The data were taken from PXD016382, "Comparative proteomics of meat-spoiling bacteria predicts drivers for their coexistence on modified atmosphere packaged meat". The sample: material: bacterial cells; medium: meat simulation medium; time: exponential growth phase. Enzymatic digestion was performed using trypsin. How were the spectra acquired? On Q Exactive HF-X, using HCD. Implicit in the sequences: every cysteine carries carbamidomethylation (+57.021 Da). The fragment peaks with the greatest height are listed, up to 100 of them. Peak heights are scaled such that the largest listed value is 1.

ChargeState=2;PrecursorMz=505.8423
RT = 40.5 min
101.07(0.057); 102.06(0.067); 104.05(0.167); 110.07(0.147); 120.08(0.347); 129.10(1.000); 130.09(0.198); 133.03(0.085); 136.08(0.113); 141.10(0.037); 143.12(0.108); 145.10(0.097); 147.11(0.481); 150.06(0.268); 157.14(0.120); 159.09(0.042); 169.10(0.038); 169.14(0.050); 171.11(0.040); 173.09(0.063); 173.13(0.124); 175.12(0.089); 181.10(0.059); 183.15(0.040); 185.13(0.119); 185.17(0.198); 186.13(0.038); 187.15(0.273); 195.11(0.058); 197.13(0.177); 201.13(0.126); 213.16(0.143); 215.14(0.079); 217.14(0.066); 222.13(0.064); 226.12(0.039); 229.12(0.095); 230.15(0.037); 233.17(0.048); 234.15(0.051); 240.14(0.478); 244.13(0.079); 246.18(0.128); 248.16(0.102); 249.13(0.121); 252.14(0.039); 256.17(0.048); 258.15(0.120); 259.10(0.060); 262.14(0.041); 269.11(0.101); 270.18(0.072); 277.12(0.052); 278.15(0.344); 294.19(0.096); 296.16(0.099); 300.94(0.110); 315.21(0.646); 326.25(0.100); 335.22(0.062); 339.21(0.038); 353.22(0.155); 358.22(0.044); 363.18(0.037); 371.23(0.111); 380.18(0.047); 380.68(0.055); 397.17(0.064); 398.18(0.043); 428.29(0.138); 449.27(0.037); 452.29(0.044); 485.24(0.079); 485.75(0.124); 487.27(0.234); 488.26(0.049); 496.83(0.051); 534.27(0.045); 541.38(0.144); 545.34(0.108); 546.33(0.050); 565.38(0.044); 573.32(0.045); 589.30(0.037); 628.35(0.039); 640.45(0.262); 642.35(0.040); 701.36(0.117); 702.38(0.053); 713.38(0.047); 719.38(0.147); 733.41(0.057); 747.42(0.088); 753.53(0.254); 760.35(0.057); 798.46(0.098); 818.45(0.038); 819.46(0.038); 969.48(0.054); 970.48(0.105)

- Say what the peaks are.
  147.11 y1
315.21 y3
428.29 y4
541.38 y5
640.45 y6
753.53 y7
258.15 b2
371.23 b3
129.10 y1-H2O
130.09 y1-NH3
201.13 y2-NH3
240.14 b2-H2O
353.22 b3-H2O
452.29 b4-H2O
565.38 b5-H2O
102.06 a1
230.15 a2
496.83 precursor-H2O++
326.25 internal IVL

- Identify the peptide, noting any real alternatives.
  EKIVLLPAK [very high]

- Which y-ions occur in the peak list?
  y1, y3, y4, y5, y6 and y7.